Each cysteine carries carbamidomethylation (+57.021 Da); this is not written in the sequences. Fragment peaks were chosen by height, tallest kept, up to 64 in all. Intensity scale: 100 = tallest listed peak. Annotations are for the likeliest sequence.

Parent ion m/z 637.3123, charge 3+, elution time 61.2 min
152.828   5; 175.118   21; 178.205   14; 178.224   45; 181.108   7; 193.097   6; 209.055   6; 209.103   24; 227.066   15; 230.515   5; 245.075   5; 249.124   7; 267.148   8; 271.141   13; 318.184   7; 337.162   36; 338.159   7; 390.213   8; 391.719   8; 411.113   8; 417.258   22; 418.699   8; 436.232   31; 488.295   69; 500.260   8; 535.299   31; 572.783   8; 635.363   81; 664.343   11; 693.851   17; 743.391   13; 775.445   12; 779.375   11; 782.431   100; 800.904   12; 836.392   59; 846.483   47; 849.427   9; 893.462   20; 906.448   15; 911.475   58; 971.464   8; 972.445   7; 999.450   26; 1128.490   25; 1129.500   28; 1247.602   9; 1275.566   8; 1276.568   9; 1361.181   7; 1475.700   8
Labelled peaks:
175.12  y1
417.26  y2
488.30  y3
635.36  y4
318.18  y4^2+
782.43  y5
391.72  y5^2+
911.48  y6
209.10  b2
337.16  b3
436.23  b4
535.30  b5
664.34  b6
779.38  b7
836.39  b8
418.70  b8^2+
999.45  b9
1128.49  b10
1275.57  b11
893.46  y6-18
181.11  a2
971.46  a9
227.07  internal-ED-18
245.08  internal-ED
1129.50  b10 isotope
1276.57  b11 isotope
Candidate: AHQVVEDGYEFFAK(gg)R
P(correct): 0.99
Alternatives: none
Chemical formula: C86H124N24O26
Precursor error: +1.7 ppm
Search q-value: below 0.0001
Stretches of unproven order: A1-H2

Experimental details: Derived from Homo sapiens. The sample: strain: HEK293T; material: cells; genotype: mysterin RZ finger mutant (H4509A) overexpression; extract: K-ε-GG ubiquitin remnant peptide enrichment. Enzyme: trypsin. Data were collected with HCD fragmentation on Orbitrap Fusion Lumos.